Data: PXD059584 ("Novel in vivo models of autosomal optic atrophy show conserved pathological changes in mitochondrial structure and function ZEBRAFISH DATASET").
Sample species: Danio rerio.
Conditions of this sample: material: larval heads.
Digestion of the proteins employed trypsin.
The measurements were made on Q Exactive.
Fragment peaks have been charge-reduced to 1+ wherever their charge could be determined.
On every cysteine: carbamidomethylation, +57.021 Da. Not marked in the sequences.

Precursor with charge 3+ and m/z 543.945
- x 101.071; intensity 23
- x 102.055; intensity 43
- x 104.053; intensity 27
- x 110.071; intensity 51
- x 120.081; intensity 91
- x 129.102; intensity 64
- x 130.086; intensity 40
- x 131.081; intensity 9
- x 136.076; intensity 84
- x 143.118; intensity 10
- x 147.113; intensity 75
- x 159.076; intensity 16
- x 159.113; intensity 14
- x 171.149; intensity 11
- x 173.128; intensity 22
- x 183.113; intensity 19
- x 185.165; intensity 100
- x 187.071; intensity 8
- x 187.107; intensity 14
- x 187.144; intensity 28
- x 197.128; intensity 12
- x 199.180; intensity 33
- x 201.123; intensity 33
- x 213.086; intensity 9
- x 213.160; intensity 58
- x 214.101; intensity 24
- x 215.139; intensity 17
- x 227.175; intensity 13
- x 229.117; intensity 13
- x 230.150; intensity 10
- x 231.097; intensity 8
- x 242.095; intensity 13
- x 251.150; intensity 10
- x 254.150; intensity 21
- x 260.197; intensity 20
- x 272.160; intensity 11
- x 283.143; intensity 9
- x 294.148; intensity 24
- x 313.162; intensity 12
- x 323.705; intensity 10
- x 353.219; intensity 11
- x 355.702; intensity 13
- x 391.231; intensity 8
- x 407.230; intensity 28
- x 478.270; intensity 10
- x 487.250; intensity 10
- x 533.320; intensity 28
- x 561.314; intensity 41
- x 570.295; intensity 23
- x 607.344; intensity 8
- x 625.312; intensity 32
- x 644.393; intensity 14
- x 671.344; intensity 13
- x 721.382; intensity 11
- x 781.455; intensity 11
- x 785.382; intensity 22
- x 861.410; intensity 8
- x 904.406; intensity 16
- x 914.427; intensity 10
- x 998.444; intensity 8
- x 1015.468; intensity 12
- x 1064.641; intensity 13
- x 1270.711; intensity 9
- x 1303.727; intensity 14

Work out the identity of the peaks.
| m/z | ion |
|---|---|
| 147.113 | y1 |
| 294.148 | y2 |
| 407.230 | y3 |
| 570.295 | y4 |
| 671.344 | y5 |
| 785.382 | y6 |
| 914.427 | y7 |
| 1015.468 | y8 |
| 213.160 | b2 |
| 129.102 | y1-H2O |
| 130.086 | y1-NH3 |
| 230.150 | y2-CH4SO |
| 607.344 | y5-CH4SO |
| 721.382 | y6-CH4SO |
| 998.444 | y8-NH3 |
| 185.165 | a2 |
| 254.150 | int(LSA-H2O) |
| 272.160 | int(LSA) |
| 102.055 | E immonium |
| 104.053 | M immonium |
| 136.076 | Y immonium |

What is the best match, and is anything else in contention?
VLLSAMTENTYLM[Oxidation]K
Match confidence: 99%

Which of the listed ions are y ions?
y1, y2, y3, y4, y5, y6, y7 and y8.